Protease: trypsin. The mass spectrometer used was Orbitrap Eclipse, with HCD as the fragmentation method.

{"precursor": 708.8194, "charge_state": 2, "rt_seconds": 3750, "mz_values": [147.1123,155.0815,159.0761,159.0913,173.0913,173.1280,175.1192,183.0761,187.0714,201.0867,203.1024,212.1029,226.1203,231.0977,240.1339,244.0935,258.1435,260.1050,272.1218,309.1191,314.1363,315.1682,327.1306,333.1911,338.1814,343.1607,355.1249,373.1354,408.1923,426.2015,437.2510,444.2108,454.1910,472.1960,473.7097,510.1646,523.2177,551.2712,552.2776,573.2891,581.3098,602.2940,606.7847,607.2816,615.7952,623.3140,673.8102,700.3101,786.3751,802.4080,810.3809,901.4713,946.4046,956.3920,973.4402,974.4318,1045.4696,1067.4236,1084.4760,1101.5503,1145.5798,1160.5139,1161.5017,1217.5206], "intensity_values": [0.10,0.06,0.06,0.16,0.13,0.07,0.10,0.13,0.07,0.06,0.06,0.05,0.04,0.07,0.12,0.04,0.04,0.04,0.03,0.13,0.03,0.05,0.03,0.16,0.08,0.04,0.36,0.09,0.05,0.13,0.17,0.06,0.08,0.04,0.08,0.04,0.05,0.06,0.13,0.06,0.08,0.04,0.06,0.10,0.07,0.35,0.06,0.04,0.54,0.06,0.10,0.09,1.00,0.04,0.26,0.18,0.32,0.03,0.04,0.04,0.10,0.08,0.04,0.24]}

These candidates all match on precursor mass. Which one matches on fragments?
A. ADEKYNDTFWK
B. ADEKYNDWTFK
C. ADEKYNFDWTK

A
Matched fragment ions of the b and y series: 12 for A, 10 for B and 9 for C.

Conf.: 99%
Peak identities: [(147.11, "y1"), (159.08, "a2"), (159.09, "imm W"), (187.07, "b2"), (333.19, "y2"), (426.20, "b4-H2O"), (444.21, "b4"), (551.27, "y8 2+"), (581.31, "y4"), (606.78, "y9-H2O 2+"), (607.28, "b5"), (615.80, "y9 2+"), (700.31, "precursor-NH3 2+"), (810.38, "y6"), (973.44, "y7"), (1067.42, "b9-NH3"), (1084.48, "b9"), (1101.55, "y8")]